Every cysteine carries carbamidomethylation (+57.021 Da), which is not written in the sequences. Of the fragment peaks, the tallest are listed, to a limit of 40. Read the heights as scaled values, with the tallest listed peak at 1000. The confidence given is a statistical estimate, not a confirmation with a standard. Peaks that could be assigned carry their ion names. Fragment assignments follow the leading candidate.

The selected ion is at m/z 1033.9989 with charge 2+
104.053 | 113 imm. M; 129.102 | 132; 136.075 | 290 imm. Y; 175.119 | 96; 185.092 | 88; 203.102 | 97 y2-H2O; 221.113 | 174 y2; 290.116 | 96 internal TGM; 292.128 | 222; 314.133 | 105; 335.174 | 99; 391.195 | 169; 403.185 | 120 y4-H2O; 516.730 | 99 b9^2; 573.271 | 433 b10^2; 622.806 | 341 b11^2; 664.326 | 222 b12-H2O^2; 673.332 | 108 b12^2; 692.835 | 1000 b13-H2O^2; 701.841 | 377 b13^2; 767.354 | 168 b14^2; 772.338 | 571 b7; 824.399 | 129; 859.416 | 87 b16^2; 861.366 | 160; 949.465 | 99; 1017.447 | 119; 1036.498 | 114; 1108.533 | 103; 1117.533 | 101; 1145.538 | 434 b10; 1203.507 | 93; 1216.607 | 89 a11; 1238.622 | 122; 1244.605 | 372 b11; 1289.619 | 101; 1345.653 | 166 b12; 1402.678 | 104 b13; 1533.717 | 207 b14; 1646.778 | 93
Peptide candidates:
1) RPASNMDPYIVTGMIAETT (firm)
PTMs: none | Molecular formula: C88H143N23O30S2 | Monoisotopic mass: 2065.9813 Da | Intensity explained: 73% | Cleavages seen: 9 of 18 | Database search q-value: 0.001 | Observed mass: 2065.983 Da | Cleavage: one end was not made by the enzyme

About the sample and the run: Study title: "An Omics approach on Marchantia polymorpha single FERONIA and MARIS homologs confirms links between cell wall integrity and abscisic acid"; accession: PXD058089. The analysed material came from Marchantia polymorpha. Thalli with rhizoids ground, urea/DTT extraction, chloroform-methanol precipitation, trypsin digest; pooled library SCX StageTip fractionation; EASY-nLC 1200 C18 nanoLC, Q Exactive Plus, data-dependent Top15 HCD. Conditions of this sample: run type: fraction series; material: thallus with rhizoids; pooled conditions: Tak-1, Tak-2, Mpfer-1, Mpmri-1; extract: strong cation exchange fractionation; fraction: SCX fraction 7. Cleavage enzyme: trypsin. Acquisition: HCD on Q Exactive Plus.